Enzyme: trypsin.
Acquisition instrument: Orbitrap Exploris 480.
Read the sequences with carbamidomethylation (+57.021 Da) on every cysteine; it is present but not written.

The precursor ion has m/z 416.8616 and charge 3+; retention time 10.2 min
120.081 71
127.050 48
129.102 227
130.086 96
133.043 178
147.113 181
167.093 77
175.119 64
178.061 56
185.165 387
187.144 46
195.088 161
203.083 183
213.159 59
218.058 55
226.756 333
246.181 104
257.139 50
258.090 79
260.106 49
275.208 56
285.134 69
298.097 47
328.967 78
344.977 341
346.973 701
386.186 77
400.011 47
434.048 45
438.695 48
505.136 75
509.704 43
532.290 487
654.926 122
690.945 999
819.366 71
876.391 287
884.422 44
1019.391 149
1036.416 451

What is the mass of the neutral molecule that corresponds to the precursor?
Taking the proton mass 1.00728 off the m/z and then multiplying by 3 gives 1247.563 Da.

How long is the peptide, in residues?
11 amino acid residues.

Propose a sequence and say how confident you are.
IVCGGDDPCKK
Estimated probability: 0.99

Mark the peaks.
129.102 y1-H2O; 130.086 y1-NH3; 133.043 imm(C(cam)); 147.113 y1; 185.165 a2; 213.159 b2; 275.208 y2; 386.186 int(PCK); 438.695 y8++; 509.704 y9-H2O++; 532.290 y4; 819.366 y7; 876.391 y8; 1019.391 y9-NH3; 1036.416 y9

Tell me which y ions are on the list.
y1, y2, y4, y7, y8 and y9.

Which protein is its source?
Acidic phospholipase A2 PhTX-III (Fragments) (P0DUN0, Bothrocophias hyoprora), residues 53 to 63; it is shared, with other genes numbering 1.